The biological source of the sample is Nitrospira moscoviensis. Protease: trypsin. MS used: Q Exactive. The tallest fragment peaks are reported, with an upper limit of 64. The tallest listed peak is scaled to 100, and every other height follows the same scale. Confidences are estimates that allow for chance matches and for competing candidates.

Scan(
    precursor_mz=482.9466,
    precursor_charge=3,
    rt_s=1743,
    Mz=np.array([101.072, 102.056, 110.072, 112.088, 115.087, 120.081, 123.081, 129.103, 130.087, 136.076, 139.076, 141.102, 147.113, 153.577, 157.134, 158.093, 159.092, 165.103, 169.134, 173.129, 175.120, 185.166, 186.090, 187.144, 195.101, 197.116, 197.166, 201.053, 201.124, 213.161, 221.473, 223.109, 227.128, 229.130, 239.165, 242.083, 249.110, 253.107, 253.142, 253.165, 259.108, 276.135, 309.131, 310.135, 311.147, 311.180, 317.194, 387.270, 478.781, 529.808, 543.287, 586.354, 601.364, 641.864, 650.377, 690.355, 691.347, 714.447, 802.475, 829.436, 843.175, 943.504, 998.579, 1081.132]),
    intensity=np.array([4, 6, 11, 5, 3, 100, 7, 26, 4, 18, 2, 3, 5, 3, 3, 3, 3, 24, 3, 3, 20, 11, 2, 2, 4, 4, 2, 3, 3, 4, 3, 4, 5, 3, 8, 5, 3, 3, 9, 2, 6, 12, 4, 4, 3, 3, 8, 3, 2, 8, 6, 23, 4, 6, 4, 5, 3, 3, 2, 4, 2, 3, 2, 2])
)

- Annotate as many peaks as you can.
  120.081 Imm-F, 586.354 y10 2+, 175.120 y1, 276.135 b2, 185.166 internal LV-CO, 317.194 y3, 529.808 y9 2+, 102.056 Imm-E, 641.864 y11-NH3 2+, 259.108 b2-NH3, 543.287 y5, 112.088 Imm-R-NH3, 690.355 y6, 829.436 y7-NH3, 650.377 y11 2+, 601.364 b5, 101.072 Imm-Q, 213.161 internal LV, 229.130 y2-NH3, 158.093 y1-NH3

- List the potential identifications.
  FQLVLRFPEAAR (prob. 99%)

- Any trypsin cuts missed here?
  1 missed: after R6.

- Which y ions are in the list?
  y1, y3, y5, y6, y9, y10 and y11.

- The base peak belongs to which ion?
  You are looking at Imm-F at m/z 120.081, which corresponds to the immonium ion of phenylalanine.